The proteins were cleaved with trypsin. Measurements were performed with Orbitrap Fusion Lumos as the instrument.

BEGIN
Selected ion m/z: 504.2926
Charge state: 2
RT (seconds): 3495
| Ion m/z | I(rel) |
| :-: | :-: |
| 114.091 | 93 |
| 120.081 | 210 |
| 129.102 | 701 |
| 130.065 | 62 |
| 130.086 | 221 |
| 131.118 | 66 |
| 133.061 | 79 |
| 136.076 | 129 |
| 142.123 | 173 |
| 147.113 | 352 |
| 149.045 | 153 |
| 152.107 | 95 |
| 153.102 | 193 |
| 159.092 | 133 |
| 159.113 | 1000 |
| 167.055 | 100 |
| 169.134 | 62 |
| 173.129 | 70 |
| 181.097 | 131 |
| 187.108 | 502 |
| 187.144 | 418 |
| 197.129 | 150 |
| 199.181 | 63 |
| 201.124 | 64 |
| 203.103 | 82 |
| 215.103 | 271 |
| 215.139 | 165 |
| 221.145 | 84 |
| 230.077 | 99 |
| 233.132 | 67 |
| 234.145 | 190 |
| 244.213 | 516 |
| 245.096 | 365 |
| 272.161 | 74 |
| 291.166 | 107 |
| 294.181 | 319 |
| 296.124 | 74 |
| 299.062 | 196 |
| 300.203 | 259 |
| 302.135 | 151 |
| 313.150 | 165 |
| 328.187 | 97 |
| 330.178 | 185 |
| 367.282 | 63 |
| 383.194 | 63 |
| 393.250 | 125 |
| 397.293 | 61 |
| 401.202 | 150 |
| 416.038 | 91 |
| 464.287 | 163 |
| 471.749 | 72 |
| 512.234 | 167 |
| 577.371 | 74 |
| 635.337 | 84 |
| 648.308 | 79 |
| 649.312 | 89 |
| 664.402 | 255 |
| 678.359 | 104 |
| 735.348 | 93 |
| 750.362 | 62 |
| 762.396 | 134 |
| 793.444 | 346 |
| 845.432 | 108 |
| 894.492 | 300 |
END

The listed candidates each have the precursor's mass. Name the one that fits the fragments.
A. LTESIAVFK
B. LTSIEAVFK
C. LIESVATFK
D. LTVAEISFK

Answer: A

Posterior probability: 99%
Peak identities:
m/z 147.113: y(1)
m/z 294.181: y(2)
m/z 393.250: y(3)
m/z 464.287: y(4)
m/z 577.371: y(5)
m/z 664.402: y(6)
m/z 793.444: y(7)
m/z 894.492: y(8)
m/z 215.139: b(2)
m/z 129.102: y(1)-H2O
m/z 130.086: y(1)-NH3
m/z 197.129: b(2)-H2O
m/z 187.144: a(2)
m/z 272.161: internal SIA
m/z 401.202: internal ESIA
m/z 120.081: imm. F